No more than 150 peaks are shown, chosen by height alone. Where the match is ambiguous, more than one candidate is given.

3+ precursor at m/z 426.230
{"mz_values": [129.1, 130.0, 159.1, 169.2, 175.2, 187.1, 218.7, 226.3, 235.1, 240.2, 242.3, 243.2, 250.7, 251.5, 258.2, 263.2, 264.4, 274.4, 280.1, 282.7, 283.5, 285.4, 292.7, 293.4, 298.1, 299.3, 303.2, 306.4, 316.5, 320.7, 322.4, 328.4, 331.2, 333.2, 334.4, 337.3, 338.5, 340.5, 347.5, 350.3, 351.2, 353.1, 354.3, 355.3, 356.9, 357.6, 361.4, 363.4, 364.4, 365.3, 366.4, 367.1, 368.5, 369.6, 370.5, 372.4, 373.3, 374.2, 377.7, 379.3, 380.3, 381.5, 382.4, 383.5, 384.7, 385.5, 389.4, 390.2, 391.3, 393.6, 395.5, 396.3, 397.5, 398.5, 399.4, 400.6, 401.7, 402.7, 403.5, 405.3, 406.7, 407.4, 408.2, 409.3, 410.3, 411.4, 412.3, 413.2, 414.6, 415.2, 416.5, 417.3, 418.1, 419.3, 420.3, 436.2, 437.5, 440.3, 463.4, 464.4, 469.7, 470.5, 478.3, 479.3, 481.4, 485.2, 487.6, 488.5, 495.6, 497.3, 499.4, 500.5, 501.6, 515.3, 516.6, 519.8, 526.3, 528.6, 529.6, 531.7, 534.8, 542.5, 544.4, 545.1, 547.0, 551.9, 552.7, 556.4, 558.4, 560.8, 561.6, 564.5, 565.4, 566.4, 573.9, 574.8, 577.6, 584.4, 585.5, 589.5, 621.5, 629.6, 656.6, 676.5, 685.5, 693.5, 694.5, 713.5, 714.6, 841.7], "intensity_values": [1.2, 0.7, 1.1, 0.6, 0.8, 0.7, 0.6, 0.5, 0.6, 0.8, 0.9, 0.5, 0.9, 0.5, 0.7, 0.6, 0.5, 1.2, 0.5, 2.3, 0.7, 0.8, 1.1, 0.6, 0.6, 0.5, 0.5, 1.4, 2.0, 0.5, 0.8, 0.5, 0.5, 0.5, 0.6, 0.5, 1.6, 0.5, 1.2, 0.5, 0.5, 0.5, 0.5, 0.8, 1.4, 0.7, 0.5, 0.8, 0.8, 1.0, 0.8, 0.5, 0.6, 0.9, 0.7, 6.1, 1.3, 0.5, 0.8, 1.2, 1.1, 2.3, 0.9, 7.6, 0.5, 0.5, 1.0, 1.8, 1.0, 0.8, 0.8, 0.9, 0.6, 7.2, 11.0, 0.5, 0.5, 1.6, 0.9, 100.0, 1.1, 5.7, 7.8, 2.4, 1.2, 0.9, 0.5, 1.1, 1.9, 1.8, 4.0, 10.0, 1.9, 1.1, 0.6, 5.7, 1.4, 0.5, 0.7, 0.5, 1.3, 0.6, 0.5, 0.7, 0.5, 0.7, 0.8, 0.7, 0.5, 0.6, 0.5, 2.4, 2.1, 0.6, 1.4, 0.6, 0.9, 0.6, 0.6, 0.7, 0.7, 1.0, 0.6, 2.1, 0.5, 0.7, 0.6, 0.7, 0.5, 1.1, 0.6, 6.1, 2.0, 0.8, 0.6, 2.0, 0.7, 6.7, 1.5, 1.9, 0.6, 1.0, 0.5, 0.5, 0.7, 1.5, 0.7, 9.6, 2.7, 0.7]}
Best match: [Carbamidomethyl]-RAIWEKNM[Oxidation]R 40%; something else 60%
Observed mass: 1275.668 Da
Labelled peaks:
b5 713.5
b3 398.5
b4 584.4
y4 564.5
y3 436.2
b5 M+1 714.6
y4++ 282.7
y4 M+1 565.4
b4 M+1 585.5

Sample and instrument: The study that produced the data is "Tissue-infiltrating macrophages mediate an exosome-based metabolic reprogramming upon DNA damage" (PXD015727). The specimen is from Mus musculus. Enzymatic digestion was performed using trypsin. Instrument: LTQ Orbitrap. Fragment masses are of low resolution, good to about 0.5 m/z.